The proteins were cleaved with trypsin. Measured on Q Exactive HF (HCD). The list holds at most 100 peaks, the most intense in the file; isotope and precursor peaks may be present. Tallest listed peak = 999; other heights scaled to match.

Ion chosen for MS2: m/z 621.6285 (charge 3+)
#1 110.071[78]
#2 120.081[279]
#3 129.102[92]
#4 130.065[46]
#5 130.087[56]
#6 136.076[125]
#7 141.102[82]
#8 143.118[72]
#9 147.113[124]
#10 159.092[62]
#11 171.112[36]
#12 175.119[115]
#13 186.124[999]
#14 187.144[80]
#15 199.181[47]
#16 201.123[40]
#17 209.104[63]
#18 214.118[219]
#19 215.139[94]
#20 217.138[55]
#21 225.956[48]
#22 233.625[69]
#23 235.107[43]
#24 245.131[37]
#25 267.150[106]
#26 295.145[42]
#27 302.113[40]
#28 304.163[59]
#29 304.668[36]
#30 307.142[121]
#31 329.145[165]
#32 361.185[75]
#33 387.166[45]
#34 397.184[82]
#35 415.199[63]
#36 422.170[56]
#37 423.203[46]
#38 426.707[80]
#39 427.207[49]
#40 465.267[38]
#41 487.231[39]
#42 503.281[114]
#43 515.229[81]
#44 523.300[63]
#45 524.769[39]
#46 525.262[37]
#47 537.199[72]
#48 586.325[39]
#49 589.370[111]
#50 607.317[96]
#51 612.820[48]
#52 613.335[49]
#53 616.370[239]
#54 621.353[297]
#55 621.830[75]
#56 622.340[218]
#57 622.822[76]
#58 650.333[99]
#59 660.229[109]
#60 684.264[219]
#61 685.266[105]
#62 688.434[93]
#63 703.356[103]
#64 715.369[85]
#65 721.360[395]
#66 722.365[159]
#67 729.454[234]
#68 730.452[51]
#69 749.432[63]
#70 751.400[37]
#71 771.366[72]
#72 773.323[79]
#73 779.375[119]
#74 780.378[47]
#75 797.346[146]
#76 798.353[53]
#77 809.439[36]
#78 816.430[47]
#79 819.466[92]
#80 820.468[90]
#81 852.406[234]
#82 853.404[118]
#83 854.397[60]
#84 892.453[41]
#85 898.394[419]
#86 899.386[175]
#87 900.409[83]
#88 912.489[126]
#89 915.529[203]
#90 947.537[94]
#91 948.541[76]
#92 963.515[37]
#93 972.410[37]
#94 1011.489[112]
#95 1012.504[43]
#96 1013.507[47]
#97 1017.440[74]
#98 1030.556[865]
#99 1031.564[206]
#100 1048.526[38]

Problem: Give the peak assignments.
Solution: 147.113 (y1); 307.142 (y2); 422.170 (y3); 537.199 (y4); 684.264 (y5); 797.346 (y6); 898.394 (y7); 1011.489 (y8); 209.104 (b2); 397.184 (b4); 607.317 (b6); 304.163 (b6^2); 721.360 (b7); 361.185 (b7^2); 852.406 (b8); 426.707 (b8^2); 129.102 (y1-H2O); 130.087 (y1-NH3); 854.397 (y15-H2O^2); 703.356 (b7-H2O); 1048.526 (b10-H2O); 524.769 (b10-H2O^2); 525.262 (b10-NH3^2); 110.071 (H immonium); 120.081 (F immonium); 304.668 (b6^2 iso1); 427.207 (b8^2 iso1); 685.266 (y5 iso1); 722.365 (b7 iso1); 798.353 (y6 iso1); 853.404 (b8 iso1)

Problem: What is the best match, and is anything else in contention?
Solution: HATSPLNMITLFDDC[Carbamidomethyl]K (0.99)